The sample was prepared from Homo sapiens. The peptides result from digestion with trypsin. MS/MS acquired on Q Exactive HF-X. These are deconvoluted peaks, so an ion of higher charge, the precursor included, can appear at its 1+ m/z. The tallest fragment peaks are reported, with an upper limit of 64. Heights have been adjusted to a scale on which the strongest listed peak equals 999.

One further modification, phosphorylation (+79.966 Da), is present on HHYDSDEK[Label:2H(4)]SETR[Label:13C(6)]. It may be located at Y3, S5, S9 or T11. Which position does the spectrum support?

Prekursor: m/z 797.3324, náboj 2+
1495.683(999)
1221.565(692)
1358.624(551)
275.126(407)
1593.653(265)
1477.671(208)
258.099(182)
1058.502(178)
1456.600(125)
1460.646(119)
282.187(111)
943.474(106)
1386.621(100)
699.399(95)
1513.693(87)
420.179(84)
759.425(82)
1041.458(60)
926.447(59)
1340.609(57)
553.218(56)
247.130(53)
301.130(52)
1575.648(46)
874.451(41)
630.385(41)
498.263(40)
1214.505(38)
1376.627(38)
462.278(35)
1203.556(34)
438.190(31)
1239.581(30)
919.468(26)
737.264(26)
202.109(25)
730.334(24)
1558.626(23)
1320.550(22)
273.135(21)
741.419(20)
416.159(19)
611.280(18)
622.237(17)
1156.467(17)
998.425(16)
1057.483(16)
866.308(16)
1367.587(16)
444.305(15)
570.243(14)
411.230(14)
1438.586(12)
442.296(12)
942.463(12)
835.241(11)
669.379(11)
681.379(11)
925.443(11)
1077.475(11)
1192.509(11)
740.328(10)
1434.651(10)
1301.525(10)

The fragment evidence, b3 at 438.190, b4 at 553.218 and y8 at 1041.458, agrees with S5 but not with Y3. The ions y5 at 630.385, y6 at 759.425 and y7 at 874.451 fit S5 and not S9. Supporting ion data: y2 at 282.187, y6 at 759.425 and y7 at 874.451. Fit: S5, not T11. The modification lies on S5, hence HHYDS[Phospho]DEK[Label:2H(4)]SETR[Label:13C(6)].

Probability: 0.99
Fragment assignments:
ion	m/z
y10-H3PO4	1221.565
y11-H3PO4	1358.624
b2	275.126
prec	1593.653
y9-H3PO4	1058.502
y11	1456.600
y2	282.187
y8-H3PO4	943.474
b3-H2O	420.179
y6	759.425
y8	1041.458
b4	553.218
a2	247.130
int HY	301.130
y7	874.451
y5	630.385
y4	498.263
b10-H3PO4	1214.505
b3	438.190
b6-H3PO4	737.264
int HY-CO	273.135
y6-H2O	741.419
int HYD	416.159
y10-H3PO4^2	611.280
b5-H3PO4	622.237
b8-H3PO4	998.425
b7-H3PO4	866.308
y3	411.230
y11-H2O	1438.586
b6	835.241
y10-H2O	1301.525